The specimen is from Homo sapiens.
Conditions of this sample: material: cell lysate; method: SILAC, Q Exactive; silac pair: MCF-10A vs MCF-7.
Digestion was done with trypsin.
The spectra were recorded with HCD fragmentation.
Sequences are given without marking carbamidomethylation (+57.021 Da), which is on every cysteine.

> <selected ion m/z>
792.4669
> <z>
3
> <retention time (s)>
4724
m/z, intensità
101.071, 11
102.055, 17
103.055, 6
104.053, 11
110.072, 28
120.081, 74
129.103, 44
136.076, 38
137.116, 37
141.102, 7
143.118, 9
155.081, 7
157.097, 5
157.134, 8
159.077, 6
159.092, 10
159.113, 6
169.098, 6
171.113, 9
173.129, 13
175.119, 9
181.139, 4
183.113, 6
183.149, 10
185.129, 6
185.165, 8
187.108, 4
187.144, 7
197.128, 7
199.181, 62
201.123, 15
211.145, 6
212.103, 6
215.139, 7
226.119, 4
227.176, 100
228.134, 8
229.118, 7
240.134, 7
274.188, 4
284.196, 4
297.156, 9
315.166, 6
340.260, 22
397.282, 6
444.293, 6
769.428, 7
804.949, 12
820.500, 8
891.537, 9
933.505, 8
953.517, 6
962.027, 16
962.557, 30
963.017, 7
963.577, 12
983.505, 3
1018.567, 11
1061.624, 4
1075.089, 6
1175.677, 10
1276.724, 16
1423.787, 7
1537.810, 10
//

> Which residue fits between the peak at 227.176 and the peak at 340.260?
The gap comes to 113.084. The residue that fits is leucine or isoleucine (L/I), residue mass 113.084.

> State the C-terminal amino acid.
Arginine, written R.

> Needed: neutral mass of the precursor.
The m/z less the proton mass (1.00728), all multiplied by 3, is 2374.379 Da.

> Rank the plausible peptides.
{"ILIIGGSIANFTNVAATFKGIVR": 0.99}

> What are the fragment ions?
Imm-F = 120.081 | int. IG-CO = 143.118 | int. IA-CO = 157.134 | int. IG = 171.113 | int. SI-CO = 173.129 | y1 = 175.119 | int. SI-H2O = 183.113 | int. IA = 185.129 | a2 = 199.181 | int. SI = 201.123 | b2 = 227.176 | int. IGG = 228.134 | y2 = 274.188 | int. IIG = 284.196 | int. TNV-H2O = 297.156 | int. TNV = 315.166 | b3 = 340.260 | int. LIIG = 397.282 | y4 = 444.293 | y14++ = 769.428 | y15++ = 804.949 | y7 = 820.500 | y8 = 891.537 | y18++ = 933.505 | y19-NH3++ = 953.517 | y19++ = 962.027 | y20++ = 1018.567 | y11 = 1175.677 | y12 = 1276.724

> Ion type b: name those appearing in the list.
b2 and b3.

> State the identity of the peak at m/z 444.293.
mz=444.293; ion=y4; description=the last 4 residues (GIVR), charge 1+